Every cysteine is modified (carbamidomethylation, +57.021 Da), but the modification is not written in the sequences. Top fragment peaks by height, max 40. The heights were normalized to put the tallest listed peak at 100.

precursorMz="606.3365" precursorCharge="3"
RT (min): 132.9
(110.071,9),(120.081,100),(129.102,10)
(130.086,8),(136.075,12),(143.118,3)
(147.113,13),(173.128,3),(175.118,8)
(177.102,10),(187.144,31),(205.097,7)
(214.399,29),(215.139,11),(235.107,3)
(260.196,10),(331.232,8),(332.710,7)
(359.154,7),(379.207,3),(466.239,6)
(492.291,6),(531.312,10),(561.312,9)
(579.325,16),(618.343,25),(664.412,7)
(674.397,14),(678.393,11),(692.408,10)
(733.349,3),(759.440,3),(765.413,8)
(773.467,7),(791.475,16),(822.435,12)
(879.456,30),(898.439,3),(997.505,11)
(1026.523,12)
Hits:
* IGAIHSIVFGGFSAEALK - 0.98
PTMs: none
Calculated mass: 1815.9883 Da
Error: -0.4 ppm
Matched intensity: 73%
Cleavages seen: 12 of 17
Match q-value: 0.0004
Observed mass: 1815.988 Da
Residues whose order the peaks leave open: I1-H5, A14-E15
Peak annotations: 120.081 -> Imm-F | 879.456 -> y9 | 618.343 -> y6 | 791.475 -> b8 | 579.325 -> b6 | 674.397 -> b7-H2O | 147.113 -> y1 | 1026.523 -> y10 | 822.435 -> y8 | 260.196 -> y2 | 129.102 -> y1-H2O | 177.102 -> int. FG-CO | 692.408 -> b7 | 531.312 -> y5 | 561.312 -> b6-H2O | 110.071 -> Imm-H | 331.232 -> y3 | 130.086 -> y1-NH3 | 765.413 -> y7 | 205.097 -> int. FG | 773.467 -> b8-H2O | 664.412 -> a7 | 359.154 -> int. SAEA | 492.291 -> b5 | 379.207 -> int. GAIH | 143.118 -> a2 | 235.107 -> int. FS

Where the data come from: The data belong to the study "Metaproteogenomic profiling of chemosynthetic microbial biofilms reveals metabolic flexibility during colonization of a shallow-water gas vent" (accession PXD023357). Sample details: organism: microbial mat metagenome (Epsilon- and Gammaproteobacteria); material: filamentous microbial biofilm; setting: shallow-water marine gas vent, about 3 m depth; extract: total protein, Laemmli buffer and urea, in-gel trypsin digest; method: label-free nanoLC-MS/MS, C18, Q Exactive HF, data-dependent acquisition. The protein sample was treated with trypsin for digestion.